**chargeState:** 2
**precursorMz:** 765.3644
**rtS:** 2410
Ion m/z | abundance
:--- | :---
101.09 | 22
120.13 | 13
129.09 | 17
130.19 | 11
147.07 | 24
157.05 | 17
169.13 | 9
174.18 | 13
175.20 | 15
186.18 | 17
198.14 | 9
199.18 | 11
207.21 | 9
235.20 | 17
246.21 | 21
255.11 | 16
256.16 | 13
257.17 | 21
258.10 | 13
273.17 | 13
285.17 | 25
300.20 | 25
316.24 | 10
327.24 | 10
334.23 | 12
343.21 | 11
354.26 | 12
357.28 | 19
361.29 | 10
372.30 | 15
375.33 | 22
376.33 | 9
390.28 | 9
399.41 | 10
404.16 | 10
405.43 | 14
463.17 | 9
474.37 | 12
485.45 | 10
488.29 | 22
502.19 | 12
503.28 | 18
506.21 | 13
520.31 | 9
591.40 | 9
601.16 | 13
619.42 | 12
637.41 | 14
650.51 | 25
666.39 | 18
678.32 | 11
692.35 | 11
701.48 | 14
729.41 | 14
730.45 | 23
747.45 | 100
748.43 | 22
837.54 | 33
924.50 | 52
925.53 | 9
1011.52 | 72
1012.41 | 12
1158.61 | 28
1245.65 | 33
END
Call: VGQSFSSGNYQEVK
Estimated confidence: 99%
PTMs: none
Elemental formula: C66H100N18O24
Precursor mass error: -1.0 ppm
Intensity explained: 43%
Backbone bonds with an ion: 11 of 13
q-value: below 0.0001
Observed mass: 1528.714 Da
Marked peaks: 147.07 is y1; 246.21 is y2; 375.33 is y3; 503.28 is y4; 666.39 is y5; 837.54 is y7; 924.50 is y8; 1011.52 is y9; 1158.61 is y10; 1245.65 is y11; 157.05 is b2; 285.17 is b3; 372.30 is b4; 357.28 is y3-H2O; 354.26 is b4-H2O; 502.19 is b5-NH3; 257.17 is a3; 129.09 is a2 or y1-H2O; 120.13 is immonium F; 925.53 is y8+i; 1012.41 is y9+i

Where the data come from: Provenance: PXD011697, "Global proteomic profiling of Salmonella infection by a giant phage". The protease here was trypsin. Mass spectrometer used: Orbitrap Fusion Lumos. Fragment tolerance: 0.5 m/z.